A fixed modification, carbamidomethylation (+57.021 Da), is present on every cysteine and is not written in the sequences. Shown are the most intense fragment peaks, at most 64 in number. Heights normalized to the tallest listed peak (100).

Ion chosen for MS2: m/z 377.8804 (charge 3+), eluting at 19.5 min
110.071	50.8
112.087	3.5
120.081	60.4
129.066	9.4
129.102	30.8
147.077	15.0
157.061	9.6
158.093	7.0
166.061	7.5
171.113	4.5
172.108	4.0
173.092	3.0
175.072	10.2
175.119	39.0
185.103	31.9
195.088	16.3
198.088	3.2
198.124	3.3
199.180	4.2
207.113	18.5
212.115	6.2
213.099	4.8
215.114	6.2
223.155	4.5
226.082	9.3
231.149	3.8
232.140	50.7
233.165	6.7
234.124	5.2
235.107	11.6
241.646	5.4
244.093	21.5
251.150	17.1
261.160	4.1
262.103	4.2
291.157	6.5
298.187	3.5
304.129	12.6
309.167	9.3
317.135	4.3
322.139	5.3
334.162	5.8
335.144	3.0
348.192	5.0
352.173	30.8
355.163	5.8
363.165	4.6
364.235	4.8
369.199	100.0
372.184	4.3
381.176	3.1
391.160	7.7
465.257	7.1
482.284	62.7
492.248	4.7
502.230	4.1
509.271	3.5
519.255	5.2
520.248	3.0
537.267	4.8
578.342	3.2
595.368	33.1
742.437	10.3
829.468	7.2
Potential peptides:
1) KSSSFLIHGR: very strong
Mods: none | Elemental formula: C50H82N16O14 | Error: -0.2 ppm | Observed mass: 1130.619 Da | Residues whose order the peaks leave open: K1-S3
Identified fragments: H immonium 110.071; R-NH3 immonium 112.087; F immonium 120.081; int. SS-CO 147.077; int. SS-H2O 157.061; y1-NH3 158.093; int. SS 175.072; y1 175.119; y3++ 185.103; int. HG 195.088; b2-H2O 198.124; int. SF-CO 207.113; y2-NH3 215.114; int. IH-CO 223.155; y2 232.140; int. FL-CO 233.165; int. SF 235.107; y4++ 241.646; int. SSS-H2O 244.093; int. IH 251.150; int. FL 261.160; int. SSS 262.103; y5++ 298.187; int. SSF-H2O 304.129; int. SSF 322.139; int. SFL 348.192; y3-NH3 352.173; int. LIH 364.235; y3 369.199; b4-H2O 372.184; y4-NH3 465.257; y4 482.284; a5 509.271; b5-H2O 519.255; b5 537.267; y5-NH3 578.342; y5 595.368; y6 742.437; y7 829.468

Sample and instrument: Experimental condition: run type: standard. Note that fragmentation was by HCD. Source: synthetic peptides.